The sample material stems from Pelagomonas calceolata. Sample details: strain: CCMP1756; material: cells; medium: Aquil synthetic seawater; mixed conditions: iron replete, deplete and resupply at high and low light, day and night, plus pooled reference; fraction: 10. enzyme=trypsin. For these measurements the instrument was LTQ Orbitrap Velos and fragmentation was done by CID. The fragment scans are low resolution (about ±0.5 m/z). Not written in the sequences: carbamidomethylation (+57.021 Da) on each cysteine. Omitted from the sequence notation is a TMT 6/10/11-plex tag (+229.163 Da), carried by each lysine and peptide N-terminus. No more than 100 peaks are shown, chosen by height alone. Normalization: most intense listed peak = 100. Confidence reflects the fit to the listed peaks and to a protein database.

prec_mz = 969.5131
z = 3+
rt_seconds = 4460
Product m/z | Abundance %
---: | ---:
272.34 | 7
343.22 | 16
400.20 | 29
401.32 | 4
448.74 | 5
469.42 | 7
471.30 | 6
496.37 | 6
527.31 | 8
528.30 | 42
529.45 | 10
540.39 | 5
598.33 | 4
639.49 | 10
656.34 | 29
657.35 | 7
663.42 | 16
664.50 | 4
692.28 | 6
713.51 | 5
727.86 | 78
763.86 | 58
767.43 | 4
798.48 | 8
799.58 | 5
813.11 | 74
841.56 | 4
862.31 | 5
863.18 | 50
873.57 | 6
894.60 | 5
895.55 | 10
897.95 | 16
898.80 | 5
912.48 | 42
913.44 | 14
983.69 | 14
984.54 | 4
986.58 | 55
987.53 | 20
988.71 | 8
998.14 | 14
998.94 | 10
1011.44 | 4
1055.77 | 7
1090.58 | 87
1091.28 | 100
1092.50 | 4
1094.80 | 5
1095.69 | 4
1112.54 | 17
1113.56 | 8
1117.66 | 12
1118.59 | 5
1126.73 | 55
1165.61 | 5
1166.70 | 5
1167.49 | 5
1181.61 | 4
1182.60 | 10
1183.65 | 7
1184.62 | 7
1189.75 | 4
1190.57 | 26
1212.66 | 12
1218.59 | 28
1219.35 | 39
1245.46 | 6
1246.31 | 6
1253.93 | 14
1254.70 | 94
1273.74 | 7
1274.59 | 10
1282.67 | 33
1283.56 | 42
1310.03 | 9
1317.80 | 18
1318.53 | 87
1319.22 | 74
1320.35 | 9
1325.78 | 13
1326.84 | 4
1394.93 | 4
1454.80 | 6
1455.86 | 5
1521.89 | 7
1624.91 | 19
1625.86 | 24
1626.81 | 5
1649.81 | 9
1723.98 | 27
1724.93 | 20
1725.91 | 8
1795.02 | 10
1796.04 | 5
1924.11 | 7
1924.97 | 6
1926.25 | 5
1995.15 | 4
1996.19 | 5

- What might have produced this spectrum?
  ALIADCLPEIEAVVAEANAAQGAGAPR [almost certain]

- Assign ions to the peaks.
  272.34 y2, 343.22 y3, 400.20 y4, 401.32 y4 iso1, 471.30 y5, 527.31 b3, 528.30 y6, 529.45 y6 iso1, 598.33 b4, 656.34 y7, 657.35 y7 iso1, 663.42 b10++, 713.51 b5, 798.48 y9, 799.58 y9 iso1, 813.11 b13++, 873.57 b6, 895.55 y10-NH3, 897.95 b15++, 912.48 y10, 913.44 y10 iso1, 983.69 y11, 984.54 y11 iso1, 986.58 b7, 987.53 b7 iso1, 998.14 b17++, 1090.58 b19++, 1112.54 y12, 1113.56 y12 iso1, 1165.61 y13-H2O, 1190.57 y24++, 1212.66 b9, 1218.59 b22++, 1253.93 b23++, 1273.74 b24-H2O++, 1282.67 y14 or b24++, 1318.53 b25++, 1325.78 b10, 1326.84 b10 iso1, 1454.80 b11, 1455.86 b11 iso1, 1624.91 b13, 1723.98 b14, 1724.93 b14 iso1, 1795.02 b15, 1796.04 b15 iso1, 1924.11 b16, 1924.97 b16 iso1, 1995.15 b17, 1996.19 b17 iso1